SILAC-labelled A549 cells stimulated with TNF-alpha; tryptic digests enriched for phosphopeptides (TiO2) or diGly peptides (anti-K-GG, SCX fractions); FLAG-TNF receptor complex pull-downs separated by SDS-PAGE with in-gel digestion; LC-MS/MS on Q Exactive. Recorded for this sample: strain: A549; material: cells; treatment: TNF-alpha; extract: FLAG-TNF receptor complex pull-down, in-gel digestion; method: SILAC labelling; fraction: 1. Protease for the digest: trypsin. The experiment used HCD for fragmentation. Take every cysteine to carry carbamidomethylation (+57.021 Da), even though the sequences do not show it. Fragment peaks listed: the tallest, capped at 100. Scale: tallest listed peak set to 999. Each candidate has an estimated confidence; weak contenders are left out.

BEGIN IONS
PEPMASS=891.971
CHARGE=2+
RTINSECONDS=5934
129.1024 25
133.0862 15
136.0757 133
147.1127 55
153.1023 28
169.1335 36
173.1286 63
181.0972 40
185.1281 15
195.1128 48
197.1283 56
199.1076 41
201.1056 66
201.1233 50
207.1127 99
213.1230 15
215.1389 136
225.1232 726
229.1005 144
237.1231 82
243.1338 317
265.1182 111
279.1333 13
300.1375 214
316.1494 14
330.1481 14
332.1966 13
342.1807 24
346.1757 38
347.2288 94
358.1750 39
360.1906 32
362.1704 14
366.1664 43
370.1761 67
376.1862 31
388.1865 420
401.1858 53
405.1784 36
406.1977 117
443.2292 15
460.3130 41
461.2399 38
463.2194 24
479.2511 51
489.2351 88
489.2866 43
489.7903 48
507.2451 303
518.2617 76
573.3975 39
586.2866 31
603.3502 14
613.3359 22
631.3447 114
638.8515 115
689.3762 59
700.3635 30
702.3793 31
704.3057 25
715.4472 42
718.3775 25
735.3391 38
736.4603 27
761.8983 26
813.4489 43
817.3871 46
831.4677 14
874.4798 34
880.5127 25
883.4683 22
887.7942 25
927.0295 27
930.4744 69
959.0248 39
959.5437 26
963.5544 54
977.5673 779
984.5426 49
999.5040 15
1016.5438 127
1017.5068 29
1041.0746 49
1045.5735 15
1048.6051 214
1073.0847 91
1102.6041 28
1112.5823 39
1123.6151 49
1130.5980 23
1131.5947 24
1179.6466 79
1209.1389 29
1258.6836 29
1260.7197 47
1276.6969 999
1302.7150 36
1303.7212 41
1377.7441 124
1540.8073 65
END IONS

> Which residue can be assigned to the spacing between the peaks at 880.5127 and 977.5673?
With a residue mass of 97.0528, proline (P) matches the gap of 97.0546.

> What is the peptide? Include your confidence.
* (+42.01)-VTYTPMAPGSYLISIK - 0.99

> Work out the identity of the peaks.
| m/z | ion |
|---|---|
| 1276.6969 | y12 |
| 977.5673 | y9 |
| 225.1232 | b2-H2O |
| 388.1865 | b3-H2O |
| 243.1338 | b2 |
| 507.2451 | b4 |
| 300.1375 | internal-PMA |
| 1048.6051 | y10 |
| 229.1005 | internal-PM |
| 215.1389 | a2 |
| 136.0757 | immonium Y |
| 1377.7441 | y13 |
| 406.1977 | b3 |
| 638.8515 | y12++ |
| 631.3447 | internal-PGSYLI |
| 265.1182 | internal-TY |
| 347.2288 | y3 |
| 489.2351 | b4-H2O |
| 237.1231 | internal-TY-CO |
| 1179.6466 | y11 |
| 518.2617 | internal-PGSYL |
| 201.1056 | internal-PM-CO |
| 1540.8073 | y14 |
| 173.1286 | internal-IS-CO |
| 689.3762 | y13++ |
| 147.1127 | y1 |
| 401.1858 | internal-TPMA |
| 479.2511 | a4 |
| 201.1233 | internal-IS |
| 489.7903 | y9++ isotope |
| 489.2866 | y9++ |
| 366.1664 | internal-TYT |
| 460.3130 | y4 |
| 199.1076 | internal-TP |
| 181.0972 | internal-TP-H2O |
| 573.3975 | y5 |
| 735.3391 | b6 |
| 405.1784 | internal-PGSY |
| 586.2866 | b5-H2O |
| 1258.6836 | y12-H2O |
| 736.4603 | y6 |
| 761.8983 | y14-H2O++ |
| 129.1024 | y1-H2O |
| 880.5127 | y8 |
| 463.2194 | internal-TYTP |
| 330.1481 | internal-TPM |
| 362.1704 | internal-YTP |

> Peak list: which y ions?
y1, y3, y4, y5, y6, y8, y9, y10, y11, y12, y13 and y14.